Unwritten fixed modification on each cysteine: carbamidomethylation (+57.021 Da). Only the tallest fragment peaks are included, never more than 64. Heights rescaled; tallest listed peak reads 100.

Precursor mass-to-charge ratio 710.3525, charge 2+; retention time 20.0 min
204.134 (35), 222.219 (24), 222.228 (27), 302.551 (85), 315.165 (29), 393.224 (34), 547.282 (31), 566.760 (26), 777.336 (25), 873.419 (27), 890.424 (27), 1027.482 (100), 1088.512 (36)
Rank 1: VGVHHLDDSQQGK (prob. 99%)
Calculated monoisotopic mass: 1418.6902 Da
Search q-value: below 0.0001
Protein match: Rae1-like protein At1g80670 family (KK1_022942, A0A151T0F9)
Location: 219-231
Protein's organism: Cajanus cajan
Annotation: 1027.482 = y9; 1088.512 = b10; 204.134 = y2; 393.224 = b4; 547.282 = y5; 315.165 = y3-NH3; 873.419 = b8; 890.424 = y8; 777.336 = y7

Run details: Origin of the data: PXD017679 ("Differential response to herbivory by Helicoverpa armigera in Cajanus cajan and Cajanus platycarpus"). The sample material stems from Cajanus cajan. Sample conditions: material: leaf. The proteins underwent trypsin digestion. MS used: Q Exactive HF.